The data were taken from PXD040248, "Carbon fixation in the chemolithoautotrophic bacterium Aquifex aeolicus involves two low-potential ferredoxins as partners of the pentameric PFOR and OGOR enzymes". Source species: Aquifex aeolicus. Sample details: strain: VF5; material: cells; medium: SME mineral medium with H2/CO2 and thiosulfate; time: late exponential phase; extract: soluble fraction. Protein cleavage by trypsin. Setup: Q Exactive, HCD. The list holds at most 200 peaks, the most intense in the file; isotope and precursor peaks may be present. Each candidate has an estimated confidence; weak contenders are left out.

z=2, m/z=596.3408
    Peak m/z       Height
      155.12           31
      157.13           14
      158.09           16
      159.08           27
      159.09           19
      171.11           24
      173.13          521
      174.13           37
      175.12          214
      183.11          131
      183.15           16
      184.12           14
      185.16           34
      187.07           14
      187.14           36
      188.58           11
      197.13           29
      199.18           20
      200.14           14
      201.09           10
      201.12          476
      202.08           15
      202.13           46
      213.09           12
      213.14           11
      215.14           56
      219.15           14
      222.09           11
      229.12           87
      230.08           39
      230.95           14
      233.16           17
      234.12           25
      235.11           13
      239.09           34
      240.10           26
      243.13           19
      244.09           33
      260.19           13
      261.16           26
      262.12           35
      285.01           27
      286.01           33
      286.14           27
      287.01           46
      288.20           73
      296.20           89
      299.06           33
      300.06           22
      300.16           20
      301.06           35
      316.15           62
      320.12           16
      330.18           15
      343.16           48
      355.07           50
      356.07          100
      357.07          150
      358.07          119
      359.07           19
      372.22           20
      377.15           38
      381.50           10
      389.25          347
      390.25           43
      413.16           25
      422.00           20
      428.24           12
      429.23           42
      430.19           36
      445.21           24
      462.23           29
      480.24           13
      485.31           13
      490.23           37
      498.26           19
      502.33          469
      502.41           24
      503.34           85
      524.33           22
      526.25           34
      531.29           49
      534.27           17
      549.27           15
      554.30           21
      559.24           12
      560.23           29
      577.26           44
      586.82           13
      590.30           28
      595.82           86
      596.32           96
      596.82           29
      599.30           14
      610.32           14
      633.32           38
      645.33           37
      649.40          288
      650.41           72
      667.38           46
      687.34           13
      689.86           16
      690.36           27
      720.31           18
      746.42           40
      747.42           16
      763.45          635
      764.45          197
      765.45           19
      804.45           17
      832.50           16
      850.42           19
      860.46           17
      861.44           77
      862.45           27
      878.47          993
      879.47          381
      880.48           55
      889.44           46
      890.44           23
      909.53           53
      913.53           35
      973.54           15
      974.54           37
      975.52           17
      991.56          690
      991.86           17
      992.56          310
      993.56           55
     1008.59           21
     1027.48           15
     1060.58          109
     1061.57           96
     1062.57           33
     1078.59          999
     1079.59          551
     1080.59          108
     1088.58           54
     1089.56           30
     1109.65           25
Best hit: ISLDNFITLR
Match confidence: 0.99
Elemental formula: C54H90N14O16; Monoisotopic mass: 1190.6659 Da; Precursor mass error: +0.9 ppm; Bond coverage: 9 of 9; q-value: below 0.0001; Protein: Flavin-dependent thymidylate synthase (thyX, O66883); Residues the ladder does not order: none
Peaks accounted for:
- 1078.59: y9
- 878.47: y7
- 991.56: y8
- 763.45: y6
- 1079.59: y9 13C
- 173.13: a2
- 201.12: b2
- 502.33: y4
- 879.47: y7 13C
- 389.25: y3
- 992.56: y8 13C
- 649.40: y5
- 175.12: y1
- 764.45: y6 13C
- 183.11: b2-H2O
- 1060.58: y9-H2O
- 1080.59: y9 13C2
- 296.20: b3-H2O
- 229.12: internal LD
- 503.34: y4 13C
- 861.44: y7-NH3
- 288.20: y2
- 650.41: y5 13C
- 316.15: internal SLD
- 215.14: internal IT
- 880.48: y7 13C2
- 993.56: y8 13C2
- 343.16: internal LDN
- 202.13: b2 13C
- 390.25: y3 13C
- 429.23: b4
- 746.42: y6-NH3
- 230.08: internal DN
- 377.15: internal DNF
- 174.13: a2 13C
- 490.23: internal LDNF
- 430.19: internal SLDN
- 187.14: internal IT-CO
- 262.12: internal NF
- 526.25: b5-NH3
- 197.13: internal IT-H2O
- 862.45: y7-NH3 13C
- 261.16: internal FI
- 234.12: internal NF-CO
- 372.22: y3-NH3
- 765.45: y6 13C2
- 860.46: y7-H2O
- 233.16: internal FI-CO
- 158.09: y1-NH3
- 747.42: y6-NH3 13C
- 973.54: y8-H2O
- 202.08: internal DN-CO
- 184.12: b2-H2O 13C
- 485.31: y4-NH3